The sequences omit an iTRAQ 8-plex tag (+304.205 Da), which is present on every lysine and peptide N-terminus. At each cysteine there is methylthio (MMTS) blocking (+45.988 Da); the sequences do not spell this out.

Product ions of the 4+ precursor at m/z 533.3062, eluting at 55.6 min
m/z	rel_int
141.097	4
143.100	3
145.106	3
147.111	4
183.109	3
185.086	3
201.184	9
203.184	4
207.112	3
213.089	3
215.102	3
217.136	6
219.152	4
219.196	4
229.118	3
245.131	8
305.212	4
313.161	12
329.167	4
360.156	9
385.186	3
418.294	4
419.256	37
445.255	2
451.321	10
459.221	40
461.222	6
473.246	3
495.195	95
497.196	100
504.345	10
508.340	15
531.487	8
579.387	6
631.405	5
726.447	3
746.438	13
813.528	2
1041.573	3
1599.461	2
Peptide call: NLVDPFVEVSFAGK, 99%
Formula: C85[13C]14H156N22[15N]2O27
Error: -1.2 ppm
Cleavages seen: 8 of 13
Assigned peaks: b(1) 419.256, y(2) 508.340, b(4) 746.438, a(2) 504.345, y(1) 451.321, int DPF 360.156, y(3) 579.387, b(3) 631.405, tag ion 305.212, y(4) 726.447, y(7) 1041.573

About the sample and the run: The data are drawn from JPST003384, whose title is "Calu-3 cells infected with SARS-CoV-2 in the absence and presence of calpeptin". The sample was taken from Homo sapiens. Conditions of this sample: strain: Calu-3; material: cells. Cleavage enzyme: trypsin. MS instrument: TripleTOF 5600.